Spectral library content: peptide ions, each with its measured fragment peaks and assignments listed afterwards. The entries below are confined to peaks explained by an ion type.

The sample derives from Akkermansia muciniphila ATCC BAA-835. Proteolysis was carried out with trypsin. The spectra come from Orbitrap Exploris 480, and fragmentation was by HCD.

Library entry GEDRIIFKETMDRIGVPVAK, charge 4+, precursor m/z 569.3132
120.081 (I=34) = F immonium
129.102 (I=100) = y1-18
130.086 (I=27) = y1-17
147.113 (I=39) = y1
169.134 (I=8) = VP-28 internal
197.129 (I=8) = VP internal
200.139 (I=9) = y2-18
201.123 (I=11) = y2-17
218.150 (I=31) = y2
268.165 (I=7) = PVA internal
276.170 (I=11) = FK internal
414.271 (I=24) = y4
420.275 (I=9) = y8^2
458.198 (I=9) = b4
481.937 (I=9) = y13^3
522.795 (I=7) = y18^4
523.048 (I=6) = y18^4 13C
530.958 (I=6) = y14^3
531.291 (I=8) = y14^3 13C
535.791 (I=6) = b9-18^2
544.790 (I=17) = b9^2
564.812 (I=8) = precursor-18^4
565.061 (I=12) = precursor-17^4
571.282 (I=27) = b5
587.972 (I=7) = b15^3
593.834 (I=32) = y11^2
620.993 (I=35) = b16^3
649.352 (I=11) = y12-18^2
653.345 (I=22) = b17^3
656.373 (I=11) = a6
658.355 (I=60) = y12^2
684.366 (I=46) = b6
696.723 (I=7) = y18^3
722.403 (I=26) = y13^2
795.938 (I=18) = y14^2
803.440 (I=13) = a7
831.437 (I=43) = b7
881.459 (I=11) = b15^2
930.988 (I=58) = b16^2
959.528 (I=9) = b8
1029.051 (I=11) = b18^2
Match confidence: high

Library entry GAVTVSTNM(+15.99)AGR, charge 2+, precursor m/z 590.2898
129.066 (I=8) = b2
175.119 (I=10) = y1
311.171 (I=5) = b4-18
564.256 (I=45) = y5
581.773 (I=25) = precursor-17^2
688.343 (I=8) = y7-64
752.333 (I=13) = y7
877.420 (I=100) = b9
952.454 (I=4) = y9
Match confidence: fairly high

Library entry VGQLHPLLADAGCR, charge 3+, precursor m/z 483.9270
101.071 (I=8) = Q immonium
110.071 (I=55) = H immonium
129.102 (I=100) = a2
157.097 (I=9) = b2
175.119 (I=43) = y1
335.150 (I=8) = y3
406.187 (I=38) = y4
436.227 (I=15) = GQLH internal
526.771 (I=11) = y10^2
535.299 (I=8) = b5
592.247 (I=21) = y6
638.828 (I=8) = y12-17^2
675.851 (I=37) = y13^2
705.337 (I=17) = y7
745.434 (I=9) = b7
818.414 (I=9) = y8
915.471 (I=90) = y9
Match confidence: high

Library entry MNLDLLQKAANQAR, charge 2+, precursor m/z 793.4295
101.071 (I=5) = Q immonium
104.053 (I=16) = M immonium
175.119 (I=17) = y1
200.139 (I=4) = KA internal
228.134 (I=9) = NL internal
229.065 (I=6) = b2-17
242.151 (I=5) = LQ internal
246.091 (I=58) = b2
246.156 (I=7) = y2
342.202 (I=11) = LDL internal
343.160 (I=12) = NLD internal
359.175 (I=15) = b3
435.236 (I=4) = y8-17^2
457.175 (I=10) = b4-17
474.202 (I=52) = b4
488.258 (I=15) = y4
500.292 (I=6) = y9^2
542.265 (I=10) = y5-17
556.831 (I=21) = y10^2
559.294 (I=50) = y5
587.286 (I=27) = b5
614.344 (I=14) = y11^2
630.332 (I=86) = y6
670.886 (I=21) = y12^2
672.376 (I=5) = a6
683.345 (I=8) = b6-17
700.370 (I=13) = b6
727.907 (I=14) = y13^2
728.409 (I=16) = y13^2 13C
741.402 (I=4) = y7-17
758.427 (I=74) = y7
784.917 (I=27) = precursor-17^2
828.429 (I=6) = b7
869.462 (I=13) = y8-17
886.486 (I=100) = y8
982.542 (I=7) = y9-17
999.570 (I=70) = y9
1009.550 (I=4) = b9-18
1010.539 (I=5) = b9-17
1027.562 (I=8) = b9
1112.655 (I=25) = y10
1210.658 (I=5) = y11-17
1227.682 (I=29) = y11
1340.764 (I=9) = y12
Match confidence: high

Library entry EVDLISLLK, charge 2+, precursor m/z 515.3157
102.055 (I=10) = a1
129.102 (I=12) = y1-18
130.086 (I=6) = y1-17
147.113 (I=19) = y1
199.181 (I=4) = LI-28 internal
201.123 (I=100) = a2
211.108 (I=24) = b2-18
215.103 (I=2) = VD internal
227.175 (I=2) = LI internal
229.118 (I=18) = b2
242.186 (I=3) = y2-18
260.197 (I=23) = y2
296.197 (I=10) = LIS-18 internal
314.207 (I=12) = LIS internal
326.134 (I=25) = b3-18
342.201 (I=7) = DLI internal
344.145 (I=5) = b3
373.281 (I=11) = y3
427.292 (I=5) = LISL internal
429.234 (I=10) = DLIS internal
439.218 (I=15) = b4-18
460.313 (I=87) = y4
552.302 (I=2) = b5-18
555.385 (I=3) = y5-18
573.397 (I=84) = y5
639.336 (I=2) = b6-18
686.482 (I=27) = y6
783.496 (I=3) = y7-18
801.508 (I=92) = y7
900.576 (I=5) = y8
Match confidence: high